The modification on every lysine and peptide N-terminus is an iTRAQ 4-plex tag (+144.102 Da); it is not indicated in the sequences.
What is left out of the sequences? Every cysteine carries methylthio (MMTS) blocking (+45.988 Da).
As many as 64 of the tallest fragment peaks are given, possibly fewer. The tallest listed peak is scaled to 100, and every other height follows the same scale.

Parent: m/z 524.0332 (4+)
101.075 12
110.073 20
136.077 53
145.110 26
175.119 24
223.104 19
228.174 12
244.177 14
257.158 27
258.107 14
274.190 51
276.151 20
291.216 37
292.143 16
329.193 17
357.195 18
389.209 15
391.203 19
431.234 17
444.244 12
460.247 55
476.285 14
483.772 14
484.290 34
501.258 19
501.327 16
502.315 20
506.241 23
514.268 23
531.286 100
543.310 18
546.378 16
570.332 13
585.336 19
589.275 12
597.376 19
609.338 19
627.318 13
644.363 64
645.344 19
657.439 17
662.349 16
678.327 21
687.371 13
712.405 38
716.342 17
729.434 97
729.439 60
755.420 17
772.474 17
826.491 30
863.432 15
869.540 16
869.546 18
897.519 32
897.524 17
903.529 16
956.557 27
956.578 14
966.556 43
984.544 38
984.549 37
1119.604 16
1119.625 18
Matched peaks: 175.119: y1 +R; 274.190: y2 +V; 460.247: y4 +GE; 531.286: y5 +A; 644.363: y6 +I; 244.177: b1 +V; 501.327: b3 +TR; 729.439: b5 +LD; 826.491: b6 +P; 897.524: b7 +A; 984.549: b8 +S; 257.158: y2-NH3; 514.268: y5-NH3; 597.376: b4-NH3; 712.405: b5-NH3; 966.556: b8-H2O; 483.772: b8-H2O++; 956.557: a8; 258.107: internal-AGE; 136.077: Imm-Y; 145.110: tag ion
Proposed sequence: VTRLDPASYSSQIAGEVR [99%]
Modifications: only the fixed ones | Explained intensity: 46% | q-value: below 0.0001 | Species: Acidithiobacillus ferrooxidans | Precursor neutral mass: 2092.104 Da | Order taken from the database: T2-R3, L4-D5, Y9-Q12, G15-E16

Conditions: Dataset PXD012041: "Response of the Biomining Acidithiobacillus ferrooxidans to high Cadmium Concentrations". Sample origin: Acidithiobacillus ferrooxidans ATCC 53993. Cells washed, sonicated; proteins precipitated, reduced (TCEP), alkylated (MMTS), trypsin-digested, iTRAQ 4-plex labelled (114 control, 115 adapted 100 mM CdSO4, 116 75 mM CdSO4 shock), pooled; nanoLC C18 250 min gradient, TripleTOF 5600 IDA. The sample: strain: ATCC 53993; material: cells; itraq mix: control (114), adapted to 100 mM CdSO4 (115), 60 min shock in 75 mM CdSO4 (116). Proteolytic enzyme: trypsin. Which instrument? TripleTOF 5600.